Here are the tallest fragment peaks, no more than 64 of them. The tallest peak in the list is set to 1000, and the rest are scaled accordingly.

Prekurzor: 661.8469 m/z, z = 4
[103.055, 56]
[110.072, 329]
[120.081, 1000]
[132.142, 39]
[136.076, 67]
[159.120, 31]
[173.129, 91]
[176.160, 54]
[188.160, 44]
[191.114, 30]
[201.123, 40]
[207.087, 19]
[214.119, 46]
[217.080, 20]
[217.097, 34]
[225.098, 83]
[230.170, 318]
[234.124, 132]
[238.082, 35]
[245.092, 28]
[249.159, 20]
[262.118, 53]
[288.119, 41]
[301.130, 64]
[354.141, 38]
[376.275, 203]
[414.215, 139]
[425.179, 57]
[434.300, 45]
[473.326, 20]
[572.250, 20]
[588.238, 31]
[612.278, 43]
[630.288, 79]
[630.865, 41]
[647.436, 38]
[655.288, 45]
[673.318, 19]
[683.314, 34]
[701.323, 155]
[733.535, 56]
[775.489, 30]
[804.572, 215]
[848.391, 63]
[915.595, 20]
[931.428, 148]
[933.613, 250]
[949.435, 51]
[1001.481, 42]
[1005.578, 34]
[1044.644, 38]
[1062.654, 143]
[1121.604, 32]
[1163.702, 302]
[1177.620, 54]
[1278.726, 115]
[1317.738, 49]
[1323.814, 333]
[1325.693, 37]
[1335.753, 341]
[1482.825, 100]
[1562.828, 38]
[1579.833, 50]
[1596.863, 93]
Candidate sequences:
1. LYHSEAFTVNFGDTEEAK[TMT6plex]K[TMT6plex] | 0.99
Mods: a TMT 6/10/11-plex tag on K18 and a TMT 6/10/11-plex tag on K19 | Monoisotopic mass: 2643.3586 Da | Precursor mass error: -0.1 ppm | Share of listed intensity explained: 81% | From protein: Alpha-1-antitrypsin (SERPINA1, P01009) | Taxon: Homo sapiens | Neutral mass: 2643.358 Da | Residues whose order the peaks leave open: L1-H3, S4-E5
Fragment annotation: 376.275 -> y1, 733.535 -> y2, 804.572 -> y3, 933.613 -> y4, 1062.654 -> y5, 1163.702 -> y6, 1278.726 -> y7, 1335.753 -> y8, 1482.825 -> y9, 1596.863 -> y10, 414.215 -> b3, 630.288 -> b5, 701.323 -> b6, 848.391 -> b7, 949.435 -> b8, 915.595 -> y4-H2O, 1044.644 -> y5-H2O, 630.865 -> y7-H2O(2+), 1317.738 -> y8-H2O, 1579.833 -> y10-NH3, 612.278 -> b5-H2O, 683.314 -> b6-H2O, 931.428 -> b8-H2O, 249.159 -> a2, 173.129 -> TV-CO internal, 201.123 -> TV internal, 207.087 -> HS-H2O internal, 214.119 -> VN internal, 217.080 -> SE internal, 225.098 -> HS internal, 234.124 -> NF-CO internal, 262.118 -> NF internal, 288.119 -> SEA internal, 301.130 -> YH internal, 354.141 -> HSE internal, 425.179 -> HSEA internal, 110.072 -> imm H, 120.081 -> imm F, 136.076 -> imm Y, 230.170 -> tag ion

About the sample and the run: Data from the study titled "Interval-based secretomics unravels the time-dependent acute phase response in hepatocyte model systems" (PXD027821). Origin (species): Homo sapiens. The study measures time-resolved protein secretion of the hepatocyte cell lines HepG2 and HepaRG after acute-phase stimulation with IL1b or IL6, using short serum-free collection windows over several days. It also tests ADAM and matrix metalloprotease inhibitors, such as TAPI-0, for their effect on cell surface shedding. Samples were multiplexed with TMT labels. Conditions of this sample: material: secretome (cell culture supernatant). Proteolysis: trypsin. Run on Q Exactive.